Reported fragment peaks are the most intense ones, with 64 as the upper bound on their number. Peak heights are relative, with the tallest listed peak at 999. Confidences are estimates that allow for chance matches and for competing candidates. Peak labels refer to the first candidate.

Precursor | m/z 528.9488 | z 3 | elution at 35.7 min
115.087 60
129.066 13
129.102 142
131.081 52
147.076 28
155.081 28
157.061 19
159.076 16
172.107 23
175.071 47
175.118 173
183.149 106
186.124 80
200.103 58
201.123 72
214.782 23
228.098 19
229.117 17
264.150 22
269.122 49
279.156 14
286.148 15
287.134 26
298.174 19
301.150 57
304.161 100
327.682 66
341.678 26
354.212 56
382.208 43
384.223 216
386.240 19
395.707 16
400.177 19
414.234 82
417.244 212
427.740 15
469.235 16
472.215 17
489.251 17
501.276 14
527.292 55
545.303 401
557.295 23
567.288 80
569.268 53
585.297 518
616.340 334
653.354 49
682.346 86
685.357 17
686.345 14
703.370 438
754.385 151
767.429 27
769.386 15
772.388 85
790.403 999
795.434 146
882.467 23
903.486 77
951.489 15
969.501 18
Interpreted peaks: {"y1 +R": 175.118, "y2 +E": 304.161, "y3 +L": 417.244, "y4 +Q": 545.303, "y5 +A": 616.340, "y6 +S": 703.370, "y7 +S": 790.403, "y7^2+": 395.707, "y8 +I": 903.486, "b2 +GK": 186.124, "b3 +D": 301.150, "b4 +I": 414.234, "b7 +GGG": 585.297, "b8 +P": 682.346, "b8^2+": 341.678, "b9 +I": 795.434, "b10 +S": 882.467, "b11 +S": 969.501, "y2-H2O": 286.148, "y2-NH3": 287.134, "y4-H2O": 527.292, "y4-H2O^2+": 264.150, "y6-H2O": 685.357, "y6-NH3": 686.345, "y7-H2O": 772.388, "b7-H2O": 567.288, "b11-H2O": 951.489, "a4": 386.240, "internal-SA-CO": 131.081, "internal-SS-CO": 147.076, "internal-GP": 155.081, "internal-SS-H2O": 157.061, "internal-SA": 159.076, "internal-AQ-CO": 172.107, "internal-SS": 175.071, "internal-AQ": 200.103, "internal-IS": 201.123, "internal-DI": 229.117, "internal-GGGP": 269.122, "internal-PIS": 298.174}
Peptide candidates:
1) GKDIGGGPISSAQLER: 99%
Monoisotopic mass: 1583.8267 Da
Precursor mass error: -1.4 ppm
Matched intensity: 80%
Measured neutral mass: 1583.825 Da
Order not fixed by the main ion series: G1-K2

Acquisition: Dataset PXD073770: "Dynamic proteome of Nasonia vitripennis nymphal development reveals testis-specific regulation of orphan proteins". The biological material was derived from Nasonia vitripennis. The proteins were cleaved with trypsin. The mass spectrometer was Q Exactive HF.